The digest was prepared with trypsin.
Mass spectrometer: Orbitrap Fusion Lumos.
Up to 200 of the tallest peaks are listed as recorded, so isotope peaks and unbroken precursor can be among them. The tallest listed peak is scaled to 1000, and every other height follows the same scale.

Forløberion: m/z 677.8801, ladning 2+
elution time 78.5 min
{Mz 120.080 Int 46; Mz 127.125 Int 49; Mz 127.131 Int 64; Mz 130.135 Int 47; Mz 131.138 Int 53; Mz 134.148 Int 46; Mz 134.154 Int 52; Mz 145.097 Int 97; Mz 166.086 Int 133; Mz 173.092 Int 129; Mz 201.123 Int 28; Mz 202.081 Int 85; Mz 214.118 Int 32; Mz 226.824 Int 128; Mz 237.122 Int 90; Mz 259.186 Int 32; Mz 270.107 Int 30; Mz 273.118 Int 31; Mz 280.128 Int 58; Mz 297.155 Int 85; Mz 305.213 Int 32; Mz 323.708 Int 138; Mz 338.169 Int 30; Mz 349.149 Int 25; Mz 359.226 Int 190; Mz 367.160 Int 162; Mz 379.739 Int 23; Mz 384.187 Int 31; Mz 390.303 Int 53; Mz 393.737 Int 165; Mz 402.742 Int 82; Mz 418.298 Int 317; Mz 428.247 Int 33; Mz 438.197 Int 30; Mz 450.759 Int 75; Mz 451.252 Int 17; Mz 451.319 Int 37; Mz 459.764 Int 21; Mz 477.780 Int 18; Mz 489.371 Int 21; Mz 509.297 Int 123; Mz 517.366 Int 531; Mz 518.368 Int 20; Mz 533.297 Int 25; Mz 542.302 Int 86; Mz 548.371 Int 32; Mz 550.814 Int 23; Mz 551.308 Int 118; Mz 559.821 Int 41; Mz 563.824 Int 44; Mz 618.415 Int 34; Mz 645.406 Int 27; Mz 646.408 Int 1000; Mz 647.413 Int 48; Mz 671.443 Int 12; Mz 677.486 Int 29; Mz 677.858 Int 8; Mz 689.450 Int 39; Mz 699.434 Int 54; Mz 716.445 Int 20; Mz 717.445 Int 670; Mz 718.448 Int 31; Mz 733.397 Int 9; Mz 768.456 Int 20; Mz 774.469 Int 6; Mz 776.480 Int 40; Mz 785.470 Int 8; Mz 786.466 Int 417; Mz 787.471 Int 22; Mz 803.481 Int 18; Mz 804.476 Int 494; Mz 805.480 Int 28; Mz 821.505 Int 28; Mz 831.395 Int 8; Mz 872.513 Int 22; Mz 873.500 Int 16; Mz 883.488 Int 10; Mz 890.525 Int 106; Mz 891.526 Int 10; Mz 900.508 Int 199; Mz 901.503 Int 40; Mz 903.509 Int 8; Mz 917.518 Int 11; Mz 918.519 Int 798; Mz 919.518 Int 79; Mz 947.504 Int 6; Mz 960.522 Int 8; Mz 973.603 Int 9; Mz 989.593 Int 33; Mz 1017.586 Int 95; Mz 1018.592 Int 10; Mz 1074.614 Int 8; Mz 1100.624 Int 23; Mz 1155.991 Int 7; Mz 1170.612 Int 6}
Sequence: (tmtpro)-LVEASNVTAF
Chance of being right: 99%
Modifications: a TMTpro tag on the N-terminus; Intensity explained: 74%; From protein: Outer membrane protein beta-barrel domain-containing protein (Bd3340, Q6MI35); Residues: 85-94; Cleavage: one end was not made by the enzyme
Assigned peaks: 120.080 (F immonium); 127.125 (reporter); 127.131 (reporter); 130.135 (reporter); 131.138 (reporter); 134.148 (reporter); 134.154 (reporter); 145.097 (internal TA-CO); 166.086 (y1); 173.092 (internal TA); 201.123 (internal VT); 202.081 (internal SN); 214.118 (internal NV); 237.122 (y2); 273.118 (internal ASN); 305.213 (intact tag); 338.169 (y3); 390.303 (a1); 418.298 (b1); 489.371 (a2); 517.366 (b2); 518.368 (b2 iso1); 618.415 (a3); 646.408 (b3); 647.413 (b3 iso1); 689.450 (a4); 699.434 (b4-H2O); 717.445 (b4); 718.448 (b4 iso1); 776.480 (a5); 786.466 (b5-H2O); 787.471 (b5-H2O iso1); 804.476 (b5); 805.480 (b5 iso1); 890.525 (a6); 891.526 (a6 iso1); 900.508 (b6-H2O); 901.503 (b6-H2O iso1); 918.519 (b6); 919.518 (b6 iso1); 989.593 (a7); 1017.586 (b7); 1018.592 (b7 iso1); 1100.624 (b8-H2O)